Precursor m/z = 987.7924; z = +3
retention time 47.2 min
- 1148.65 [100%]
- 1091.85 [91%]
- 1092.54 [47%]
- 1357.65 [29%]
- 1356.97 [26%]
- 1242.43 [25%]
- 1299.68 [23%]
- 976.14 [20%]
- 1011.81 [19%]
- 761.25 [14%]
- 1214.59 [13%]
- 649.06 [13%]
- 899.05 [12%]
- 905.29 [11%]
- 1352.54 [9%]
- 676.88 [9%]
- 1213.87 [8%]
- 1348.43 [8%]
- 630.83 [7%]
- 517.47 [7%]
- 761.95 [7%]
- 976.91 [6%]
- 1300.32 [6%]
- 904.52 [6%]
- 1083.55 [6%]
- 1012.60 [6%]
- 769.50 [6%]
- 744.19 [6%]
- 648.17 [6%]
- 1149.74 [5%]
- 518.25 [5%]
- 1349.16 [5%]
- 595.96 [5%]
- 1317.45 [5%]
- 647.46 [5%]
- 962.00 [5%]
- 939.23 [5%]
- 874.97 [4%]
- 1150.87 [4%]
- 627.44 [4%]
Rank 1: TFDNGMIC[Carbamidomethyl]ASEQAAIVDS[Formyl]EIYDEVKK - very low, 30%
Neutral mass: 2960.355 Da
Peak identities:
m/z 627.44: y10^2
m/z 648.17: b6-H2O
m/z 676.88: y11^2
m/z 761.25: b7-H2O
m/z 905.29: y24^3
m/z 939.23: b8
m/z 1011.81: y18^2
m/z 1091.85: y19^2
m/z 1148.65: y20^2
m/z 1242.43: y22^2
m/z 1299.68: y23^2
m/z 1352.54: y11
m/z 1356.97: y24^2

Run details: The sample analysed here came from Trichococcus patagoniensis. The sample: strain: DSM 18806T; material: cells; treatment: growth at 30 °C; extract: French press lysate, in-gel tryptic digest; fraction: gel slice a. The enzyme used for digestion was trypsin. The instrument in this experiment was LTQ Orbitrap; ions were fragmented by CID. Fragment m/z values are accurate only to about 0.5.